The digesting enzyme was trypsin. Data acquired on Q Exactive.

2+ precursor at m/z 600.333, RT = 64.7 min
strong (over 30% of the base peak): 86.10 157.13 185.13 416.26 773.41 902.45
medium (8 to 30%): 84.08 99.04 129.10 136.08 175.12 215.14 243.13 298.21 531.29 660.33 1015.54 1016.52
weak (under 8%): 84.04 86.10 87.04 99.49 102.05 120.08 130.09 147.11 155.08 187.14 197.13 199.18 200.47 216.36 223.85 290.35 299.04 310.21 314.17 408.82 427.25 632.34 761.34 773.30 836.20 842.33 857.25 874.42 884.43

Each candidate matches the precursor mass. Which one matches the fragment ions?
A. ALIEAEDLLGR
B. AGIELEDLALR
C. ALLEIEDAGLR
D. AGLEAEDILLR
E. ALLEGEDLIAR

Answer C: ALLEIEDAGLR.

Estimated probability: 99%
Fragment annotation: 86.10 is L/I immonium, 157.13 is a2, 185.13 is b2, 773.41 is y7, 416.26 is y4, 902.45 is y8, 660.33 is y6, 243.13 is int LE, 175.12 is y1, 1015.54 is y9, 215.14 is int LE-CO, 531.29 is y5, 298.21 is b3, 102.05 is E immonium, 427.25 is b4, 84.04 is E-H2O immonium